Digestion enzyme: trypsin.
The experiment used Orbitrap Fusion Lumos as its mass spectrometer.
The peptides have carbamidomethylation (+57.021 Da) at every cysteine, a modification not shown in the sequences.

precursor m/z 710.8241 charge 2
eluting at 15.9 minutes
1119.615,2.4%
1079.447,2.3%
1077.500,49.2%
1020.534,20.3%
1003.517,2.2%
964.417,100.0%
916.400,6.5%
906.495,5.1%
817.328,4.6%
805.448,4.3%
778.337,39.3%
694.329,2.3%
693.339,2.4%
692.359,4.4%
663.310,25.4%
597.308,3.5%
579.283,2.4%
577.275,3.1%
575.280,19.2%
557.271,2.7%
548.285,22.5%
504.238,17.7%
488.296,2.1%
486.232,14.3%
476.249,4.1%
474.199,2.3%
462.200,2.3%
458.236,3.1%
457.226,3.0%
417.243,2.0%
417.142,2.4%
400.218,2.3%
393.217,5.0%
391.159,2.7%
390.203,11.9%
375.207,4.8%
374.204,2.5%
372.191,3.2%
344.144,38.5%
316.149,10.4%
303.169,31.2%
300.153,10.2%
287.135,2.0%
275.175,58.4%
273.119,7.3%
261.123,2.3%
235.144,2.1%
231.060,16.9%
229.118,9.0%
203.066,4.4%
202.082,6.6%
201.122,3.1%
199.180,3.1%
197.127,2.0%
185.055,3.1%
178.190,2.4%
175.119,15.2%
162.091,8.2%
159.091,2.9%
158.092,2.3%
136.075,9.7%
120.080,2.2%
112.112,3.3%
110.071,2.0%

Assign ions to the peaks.
175.119	y1
417.243	y3
548.285	y4
663.310	y5
778.337	y6
964.417	y7
1077.500	y8
231.060	b2
344.144	b3
457.226	b4
158.092	y1-17
287.135	y2-17
400.218	y3-17
474.199	y7-17^2+
203.066	a2
316.149	a3
201.122	internal-DI-28
229.118	internal-DI
417.142	internal-WDD
159.091	immonium W

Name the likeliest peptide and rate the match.
DDILWDDMLER
Confidence: 0.99

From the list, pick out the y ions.
y1, y3, y4, y5, y6, y7 and y8.